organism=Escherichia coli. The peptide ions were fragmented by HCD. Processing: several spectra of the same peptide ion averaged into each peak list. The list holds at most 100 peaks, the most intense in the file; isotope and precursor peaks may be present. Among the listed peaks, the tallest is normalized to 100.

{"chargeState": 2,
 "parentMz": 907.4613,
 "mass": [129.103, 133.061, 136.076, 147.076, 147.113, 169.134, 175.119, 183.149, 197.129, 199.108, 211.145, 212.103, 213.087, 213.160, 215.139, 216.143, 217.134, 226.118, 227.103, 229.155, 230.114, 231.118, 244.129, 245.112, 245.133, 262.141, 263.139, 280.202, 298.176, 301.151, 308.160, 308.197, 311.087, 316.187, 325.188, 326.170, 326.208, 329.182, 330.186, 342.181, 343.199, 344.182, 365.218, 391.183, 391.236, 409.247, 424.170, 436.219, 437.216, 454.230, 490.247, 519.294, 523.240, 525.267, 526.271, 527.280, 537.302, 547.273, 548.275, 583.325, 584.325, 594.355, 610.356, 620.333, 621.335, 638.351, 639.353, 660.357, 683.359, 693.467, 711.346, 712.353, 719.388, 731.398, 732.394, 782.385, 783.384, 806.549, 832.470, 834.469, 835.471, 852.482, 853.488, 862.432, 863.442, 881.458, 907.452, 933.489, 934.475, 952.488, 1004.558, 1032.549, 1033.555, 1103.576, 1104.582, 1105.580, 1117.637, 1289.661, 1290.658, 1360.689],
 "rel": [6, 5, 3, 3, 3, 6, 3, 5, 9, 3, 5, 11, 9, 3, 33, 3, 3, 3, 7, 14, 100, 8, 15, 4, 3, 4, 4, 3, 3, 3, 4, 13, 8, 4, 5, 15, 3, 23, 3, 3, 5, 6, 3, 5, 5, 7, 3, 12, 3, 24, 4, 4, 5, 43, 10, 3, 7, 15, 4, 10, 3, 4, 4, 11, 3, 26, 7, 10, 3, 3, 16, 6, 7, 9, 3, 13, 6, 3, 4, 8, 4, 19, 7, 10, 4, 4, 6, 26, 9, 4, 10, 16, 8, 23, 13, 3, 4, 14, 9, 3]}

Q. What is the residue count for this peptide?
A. The peptide has 17 residues.

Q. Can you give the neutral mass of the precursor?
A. 1812.908 Da = 2 × (m/z − 1.00728).

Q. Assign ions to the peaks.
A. 147.113: y1 +K, 262.141: y2 +D, 391.183: y3 +E, 490.247: y4 +V, 547.273: y5 +G, 660.357: y6 +L, 731.398: y7 +A, 862.432: y8 +M, 1032.549: y10 +VA, 1103.576: y11 +A, 1289.661: y12 +W, 1360.689: y13 +A, 326.170: b3 +E(pyro)LT, 454.230: b4 +Q, 525.267: b5 +A, 711.346: b6 +W, 782.385: b7 +A, 881.458: b8 +V, 952.488: b9 +A, 129.103: y1-H2O, 244.129: y2-H2O, 245.112: y2-NH3, 308.160: b3-H2O, 436.219: b4-H2O, 934.475: b9-H2O, 197.129: a2, 298.176: a3, 683.359: a6, 907.452: parent++, 301.151: internal TQA, 325.188: internal LTQ-H2O, 343.199: internal LTQ, 245.133: y2-H2O isotope, 437.216: b4-H2O isotope, 526.271: b5 isotope, 527.280: b5 2nd isotope, 548.275: y5 isotope, 712.353: b6 isotope, 732.394: y7 isotope, 783.384: b7 isotope, 863.442: y8 isotope, 1033.555: y10 isotope, 1104.582: y11 isotope, 1105.580: y11 2nd isotope, 1290.658: y12 isotope

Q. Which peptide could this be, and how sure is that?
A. E(pyro)LTQAWAVAMALGVEDK
Posterior probability: 99%

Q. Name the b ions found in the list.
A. b3, b4, b5, b6, b7, b8 and b9.

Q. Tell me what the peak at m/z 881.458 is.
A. The identity of the m/z 881.458 peak is b8: the first 8 residues (ELTQAWAV), charge 1+.

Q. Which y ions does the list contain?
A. y1, y2, y3, y4, y5, y6, y7, y8, y10, y11, y12 and y13.